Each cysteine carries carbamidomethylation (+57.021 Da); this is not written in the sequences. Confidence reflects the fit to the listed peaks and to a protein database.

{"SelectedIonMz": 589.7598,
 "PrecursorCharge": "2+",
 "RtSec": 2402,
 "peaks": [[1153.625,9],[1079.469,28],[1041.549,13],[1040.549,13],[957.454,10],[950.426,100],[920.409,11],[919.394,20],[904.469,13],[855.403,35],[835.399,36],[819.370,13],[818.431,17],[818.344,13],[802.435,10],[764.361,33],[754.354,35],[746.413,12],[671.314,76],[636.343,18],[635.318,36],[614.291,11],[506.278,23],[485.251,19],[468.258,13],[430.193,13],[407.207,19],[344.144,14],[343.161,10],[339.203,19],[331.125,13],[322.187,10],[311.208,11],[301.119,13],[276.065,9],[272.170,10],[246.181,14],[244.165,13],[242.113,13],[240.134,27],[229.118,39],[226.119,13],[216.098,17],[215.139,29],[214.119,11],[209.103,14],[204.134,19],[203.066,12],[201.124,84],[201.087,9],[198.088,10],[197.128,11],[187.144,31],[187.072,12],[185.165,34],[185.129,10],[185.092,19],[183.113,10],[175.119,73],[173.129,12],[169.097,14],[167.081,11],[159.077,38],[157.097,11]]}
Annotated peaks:
159.08	b2
175.12	y1
242.11	b3-H2O
322.19	y2
343.16	b4-H2O
485.25	y3
614.29	y4
671.31	y5
754.35	y6-CH4SO
818.34	y6
855.40	y7-CH4SO
919.39	y7
Assignment: TGTTM[+15.9949]GEYFR - very high, 99%
Elemental formula: C50H75N13O18S | Calculated monoisotopic mass: 1177.5074 Da | Precursor mass error: -2.0 ppm | Residues the ladder does not order: T1-G2

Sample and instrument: Proteins were proteolysed with trypsin. Tandem mass spectra were obtained on Q Exactive.